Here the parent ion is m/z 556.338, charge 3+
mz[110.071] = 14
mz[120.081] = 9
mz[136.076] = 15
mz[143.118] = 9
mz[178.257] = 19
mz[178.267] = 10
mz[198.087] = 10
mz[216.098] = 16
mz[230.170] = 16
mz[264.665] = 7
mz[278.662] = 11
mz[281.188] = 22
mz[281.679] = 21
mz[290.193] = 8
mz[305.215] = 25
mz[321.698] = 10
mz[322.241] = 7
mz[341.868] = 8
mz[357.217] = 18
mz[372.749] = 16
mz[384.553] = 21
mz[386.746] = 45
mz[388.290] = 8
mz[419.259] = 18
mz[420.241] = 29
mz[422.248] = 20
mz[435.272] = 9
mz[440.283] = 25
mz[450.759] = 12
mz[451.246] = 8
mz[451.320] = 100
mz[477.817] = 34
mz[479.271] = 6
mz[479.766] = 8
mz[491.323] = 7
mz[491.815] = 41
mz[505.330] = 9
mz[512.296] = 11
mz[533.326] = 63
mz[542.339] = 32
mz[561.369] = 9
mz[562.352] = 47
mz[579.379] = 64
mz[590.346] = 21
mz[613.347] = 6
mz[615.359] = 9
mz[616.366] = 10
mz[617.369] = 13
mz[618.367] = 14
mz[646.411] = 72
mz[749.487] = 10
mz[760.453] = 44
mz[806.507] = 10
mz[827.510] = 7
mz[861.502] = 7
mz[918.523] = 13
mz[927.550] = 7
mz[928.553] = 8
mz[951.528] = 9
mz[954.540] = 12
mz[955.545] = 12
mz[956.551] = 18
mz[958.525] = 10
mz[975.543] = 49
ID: [TMTpro]-DLLNTGGLQK[TMTpro]
Estimated confidence: 99%
Modified residues: a TMTpro tag on the N-terminus and a TMTpro tag on K10
Formula: C61[13C]14H129N15[15N]4O22
Theoretical neutral mass: 1665.9911 Da
Protein match: Plakophilin-2 (Pkp2, Q9CQ73)
Location: 726-735
Precursor neutral mass: 1665.992 Da
Residues whose order the peaks leave open: none
Assignments: 198.087 -> internal NT-H2O; 216.098 -> internal NT; 281.679 -> y(2)-NH3 2+; 290.193 -> y(2) 2+; 305.215 -> whole tag; 420.241 -> b(1); 451.320 -> y(1); 505.330 -> a(2); 533.326 -> b(2); 561.369 -> y(2)-H2O; 562.352 -> y(2)-NH3; 579.379 -> y(2); 646.411 -> b(3); 749.487 -> y(4); 760.453 -> b(4); 806.507 -> y(5); 861.502 -> b(5); 918.523 -> b(6); 958.525 -> b(7)-NH3; 975.543 -> b(7)

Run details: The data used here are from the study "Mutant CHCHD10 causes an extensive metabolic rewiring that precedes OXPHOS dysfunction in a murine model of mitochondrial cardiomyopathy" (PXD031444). Origin (species): Mus musculus. Conditions of this sample: material: heart. The digest was prepared with trypsin. Acquired on Orbitrap Fusion Lumos with HCD.